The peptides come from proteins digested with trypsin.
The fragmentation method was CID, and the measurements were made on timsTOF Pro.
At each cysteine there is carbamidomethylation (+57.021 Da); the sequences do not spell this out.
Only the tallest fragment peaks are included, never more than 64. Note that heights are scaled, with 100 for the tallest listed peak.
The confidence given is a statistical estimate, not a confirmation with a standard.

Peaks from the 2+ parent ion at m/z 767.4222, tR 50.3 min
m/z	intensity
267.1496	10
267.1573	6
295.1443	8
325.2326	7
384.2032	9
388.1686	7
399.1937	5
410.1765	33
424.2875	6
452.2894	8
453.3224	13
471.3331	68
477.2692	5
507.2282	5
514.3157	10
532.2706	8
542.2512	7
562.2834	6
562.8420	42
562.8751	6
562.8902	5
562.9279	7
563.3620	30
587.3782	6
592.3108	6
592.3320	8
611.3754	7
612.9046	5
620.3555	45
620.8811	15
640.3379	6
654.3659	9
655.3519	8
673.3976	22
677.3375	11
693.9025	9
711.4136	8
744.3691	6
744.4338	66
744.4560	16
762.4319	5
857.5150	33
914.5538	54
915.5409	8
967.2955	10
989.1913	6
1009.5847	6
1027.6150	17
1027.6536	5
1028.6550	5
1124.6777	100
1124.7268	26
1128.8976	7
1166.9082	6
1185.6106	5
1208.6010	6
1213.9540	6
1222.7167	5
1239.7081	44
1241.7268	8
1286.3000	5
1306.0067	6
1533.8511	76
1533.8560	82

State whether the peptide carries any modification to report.
No.

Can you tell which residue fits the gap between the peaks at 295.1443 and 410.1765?
Here the gap is 115.0322, a match for aspartate (D) with its residue mass of 115.0269.

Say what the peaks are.
471.33 y4 | 673.40 y6 | 744.43 y7 | 857.52 y8 | 1027.62 y10 | 514.32 y10²⁺ | 1124.68 y11 | 562.84 y11²⁺ | 1239.71 y12 | 620.36 y12²⁺ | 295.14 b2 | 410.18 b3 | 507.23 b4 | 677.34 b6 | 453.32 y4-H2O | 267.15 a2 | 1533.85 parent | 399.19 internal SDPV | 452.29 internal PLGLA

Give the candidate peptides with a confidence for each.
{"FFDPLGLASDPVKK": 0.99}

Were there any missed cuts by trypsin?
The chain stayed uncut after K13, which makes 1.

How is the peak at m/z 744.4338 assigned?
m/z 744.4338 is due to y7, that is, the last 7 residues (ASDPVKK), charge 1+.